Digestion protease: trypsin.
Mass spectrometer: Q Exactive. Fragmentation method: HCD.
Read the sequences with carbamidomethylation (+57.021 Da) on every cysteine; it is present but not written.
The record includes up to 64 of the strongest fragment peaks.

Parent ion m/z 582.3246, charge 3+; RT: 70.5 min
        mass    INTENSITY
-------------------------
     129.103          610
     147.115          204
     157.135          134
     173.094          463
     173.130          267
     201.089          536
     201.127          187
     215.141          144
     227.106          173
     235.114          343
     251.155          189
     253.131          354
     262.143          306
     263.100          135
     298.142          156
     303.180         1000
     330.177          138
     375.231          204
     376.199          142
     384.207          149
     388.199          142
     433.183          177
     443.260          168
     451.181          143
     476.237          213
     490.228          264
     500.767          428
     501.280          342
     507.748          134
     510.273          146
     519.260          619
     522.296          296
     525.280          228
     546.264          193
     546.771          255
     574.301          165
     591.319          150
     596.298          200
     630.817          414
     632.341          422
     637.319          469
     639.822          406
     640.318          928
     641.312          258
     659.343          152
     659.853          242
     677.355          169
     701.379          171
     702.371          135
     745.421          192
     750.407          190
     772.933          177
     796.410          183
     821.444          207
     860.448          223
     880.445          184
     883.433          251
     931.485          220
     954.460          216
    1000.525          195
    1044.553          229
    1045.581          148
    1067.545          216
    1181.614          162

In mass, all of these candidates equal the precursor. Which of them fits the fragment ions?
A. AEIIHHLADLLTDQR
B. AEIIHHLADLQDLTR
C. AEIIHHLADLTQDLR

A

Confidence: 99%
Peak identities: a2 173.094, b2 201.089, y2 303.180, b9^2+ 500.767, y4 519.260, y10^2+ 591.319, y5 632.341, y11^2+ 659.853, b6 701.379, y6 745.421, y13^2+ 772.933, y7 860.448, y8 931.485, b9 1000.525, y9 1044.553, y10 1181.614
Apparently also in the isolation window: FVHSENQHLVSPEALDFLDK (4+, m/z 582.05): y1 147.115, b3 384.207, y4 522.296, y5 637.319, y6 750.407, y7 821.444